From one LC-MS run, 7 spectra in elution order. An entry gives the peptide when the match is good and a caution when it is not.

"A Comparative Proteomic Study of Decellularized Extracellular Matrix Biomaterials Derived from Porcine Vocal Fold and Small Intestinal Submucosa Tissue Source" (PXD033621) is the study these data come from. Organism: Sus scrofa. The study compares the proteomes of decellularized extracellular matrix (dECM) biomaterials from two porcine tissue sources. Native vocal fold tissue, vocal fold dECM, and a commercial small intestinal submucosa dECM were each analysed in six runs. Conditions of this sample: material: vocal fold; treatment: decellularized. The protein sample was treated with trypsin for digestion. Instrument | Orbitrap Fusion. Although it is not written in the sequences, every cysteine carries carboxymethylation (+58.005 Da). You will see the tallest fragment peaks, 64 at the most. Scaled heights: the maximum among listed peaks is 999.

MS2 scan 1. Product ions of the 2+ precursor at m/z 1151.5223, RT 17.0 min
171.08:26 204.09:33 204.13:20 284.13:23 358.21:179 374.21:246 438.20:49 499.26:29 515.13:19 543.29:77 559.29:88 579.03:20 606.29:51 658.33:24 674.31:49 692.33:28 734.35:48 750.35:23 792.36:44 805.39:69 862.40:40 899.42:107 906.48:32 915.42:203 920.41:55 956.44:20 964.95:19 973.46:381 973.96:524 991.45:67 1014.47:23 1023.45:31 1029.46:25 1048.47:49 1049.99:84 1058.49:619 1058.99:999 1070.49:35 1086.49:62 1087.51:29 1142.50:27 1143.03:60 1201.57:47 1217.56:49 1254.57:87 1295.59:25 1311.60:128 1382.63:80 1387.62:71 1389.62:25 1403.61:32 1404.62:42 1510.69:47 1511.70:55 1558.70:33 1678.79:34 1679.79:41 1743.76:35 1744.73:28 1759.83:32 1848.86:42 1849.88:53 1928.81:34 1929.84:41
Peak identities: nothing assigned
Candidate peptides: unknown
Neutral mass: 2301.030 Da

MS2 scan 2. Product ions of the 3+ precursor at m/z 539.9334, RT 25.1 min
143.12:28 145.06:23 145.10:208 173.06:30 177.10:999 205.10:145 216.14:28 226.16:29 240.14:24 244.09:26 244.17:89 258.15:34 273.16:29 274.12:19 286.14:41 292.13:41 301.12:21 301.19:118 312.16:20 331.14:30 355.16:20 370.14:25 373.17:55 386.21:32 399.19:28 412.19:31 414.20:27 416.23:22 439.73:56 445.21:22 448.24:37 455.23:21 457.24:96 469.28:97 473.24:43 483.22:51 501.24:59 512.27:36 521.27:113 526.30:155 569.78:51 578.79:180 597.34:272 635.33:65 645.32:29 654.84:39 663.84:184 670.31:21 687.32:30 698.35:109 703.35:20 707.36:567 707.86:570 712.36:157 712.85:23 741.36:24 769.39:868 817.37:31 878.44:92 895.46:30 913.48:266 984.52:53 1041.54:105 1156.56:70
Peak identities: nothing assigned
Candidate peptides: unassigned
Neutral mass: 1616.778 Da

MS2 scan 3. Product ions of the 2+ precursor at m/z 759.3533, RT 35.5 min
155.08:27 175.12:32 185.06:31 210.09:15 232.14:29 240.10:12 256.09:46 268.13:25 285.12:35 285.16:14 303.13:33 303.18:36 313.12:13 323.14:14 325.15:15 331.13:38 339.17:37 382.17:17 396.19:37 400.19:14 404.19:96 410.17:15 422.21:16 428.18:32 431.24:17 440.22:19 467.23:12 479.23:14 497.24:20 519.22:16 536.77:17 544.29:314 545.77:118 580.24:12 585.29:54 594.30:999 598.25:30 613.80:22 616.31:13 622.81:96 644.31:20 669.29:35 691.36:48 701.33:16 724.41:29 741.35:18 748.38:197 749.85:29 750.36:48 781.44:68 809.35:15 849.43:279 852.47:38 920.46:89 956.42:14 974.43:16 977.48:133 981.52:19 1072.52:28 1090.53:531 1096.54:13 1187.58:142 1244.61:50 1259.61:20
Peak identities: nothing assigned
Candidate peptides: unassigned
Neutral mass: 1516.692 Da

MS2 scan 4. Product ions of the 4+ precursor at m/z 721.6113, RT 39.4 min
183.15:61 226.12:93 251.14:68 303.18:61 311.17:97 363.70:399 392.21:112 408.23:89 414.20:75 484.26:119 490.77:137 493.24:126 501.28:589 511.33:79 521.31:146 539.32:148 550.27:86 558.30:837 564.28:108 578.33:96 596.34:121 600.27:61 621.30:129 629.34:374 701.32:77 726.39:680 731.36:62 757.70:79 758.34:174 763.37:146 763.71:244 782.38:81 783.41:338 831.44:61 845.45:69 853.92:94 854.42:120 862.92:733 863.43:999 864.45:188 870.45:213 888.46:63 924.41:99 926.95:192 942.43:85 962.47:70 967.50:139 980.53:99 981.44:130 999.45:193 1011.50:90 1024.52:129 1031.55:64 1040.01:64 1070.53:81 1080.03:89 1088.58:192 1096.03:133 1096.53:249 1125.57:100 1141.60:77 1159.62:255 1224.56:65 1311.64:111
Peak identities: nothing assigned
Candidate peptides: no reliable match
Neutral mass: 2882.416 Da

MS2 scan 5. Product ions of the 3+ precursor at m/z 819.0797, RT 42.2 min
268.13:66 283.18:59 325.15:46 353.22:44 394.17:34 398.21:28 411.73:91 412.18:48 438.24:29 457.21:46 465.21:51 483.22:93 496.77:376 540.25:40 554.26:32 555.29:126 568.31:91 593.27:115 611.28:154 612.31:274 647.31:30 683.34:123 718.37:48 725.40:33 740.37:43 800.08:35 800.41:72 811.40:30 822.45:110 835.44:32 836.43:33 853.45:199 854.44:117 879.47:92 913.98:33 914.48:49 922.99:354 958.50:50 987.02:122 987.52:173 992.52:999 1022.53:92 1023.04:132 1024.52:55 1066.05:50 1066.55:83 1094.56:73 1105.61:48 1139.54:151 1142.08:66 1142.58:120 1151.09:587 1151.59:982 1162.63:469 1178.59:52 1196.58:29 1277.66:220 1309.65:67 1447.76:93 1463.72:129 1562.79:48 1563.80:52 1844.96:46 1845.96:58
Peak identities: nothing assigned
Candidate peptides: not identified
Neutral mass: 2454.217 Da

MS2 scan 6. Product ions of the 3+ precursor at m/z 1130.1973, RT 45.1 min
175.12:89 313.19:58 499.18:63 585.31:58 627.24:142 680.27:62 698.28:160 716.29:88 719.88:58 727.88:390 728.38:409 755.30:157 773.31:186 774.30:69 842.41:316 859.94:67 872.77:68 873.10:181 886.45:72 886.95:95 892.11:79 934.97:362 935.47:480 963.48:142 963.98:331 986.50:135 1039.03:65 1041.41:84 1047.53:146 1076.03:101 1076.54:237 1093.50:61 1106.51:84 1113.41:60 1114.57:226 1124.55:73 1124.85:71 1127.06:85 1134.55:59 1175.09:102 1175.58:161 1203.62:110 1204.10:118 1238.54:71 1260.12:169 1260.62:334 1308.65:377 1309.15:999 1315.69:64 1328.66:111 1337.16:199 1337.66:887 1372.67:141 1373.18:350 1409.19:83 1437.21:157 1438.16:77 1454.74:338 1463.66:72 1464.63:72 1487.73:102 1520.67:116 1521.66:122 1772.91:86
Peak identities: nothing assigned
Candidate peptides: unknown
Neutral mass: 3387.570 Da

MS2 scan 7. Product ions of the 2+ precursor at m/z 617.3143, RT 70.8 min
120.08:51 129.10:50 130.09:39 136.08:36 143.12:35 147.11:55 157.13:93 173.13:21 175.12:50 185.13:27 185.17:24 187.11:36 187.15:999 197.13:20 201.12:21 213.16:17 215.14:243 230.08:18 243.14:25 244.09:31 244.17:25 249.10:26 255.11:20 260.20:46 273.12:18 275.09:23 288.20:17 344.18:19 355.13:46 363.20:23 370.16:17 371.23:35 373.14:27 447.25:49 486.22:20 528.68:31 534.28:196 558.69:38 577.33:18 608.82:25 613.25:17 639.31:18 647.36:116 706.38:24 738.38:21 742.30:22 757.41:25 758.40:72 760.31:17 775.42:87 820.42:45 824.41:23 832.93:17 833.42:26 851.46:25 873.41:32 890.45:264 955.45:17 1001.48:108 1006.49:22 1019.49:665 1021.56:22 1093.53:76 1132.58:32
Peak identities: nothing assigned
Candidate peptides: none found
Neutral mass: 1232.614 Da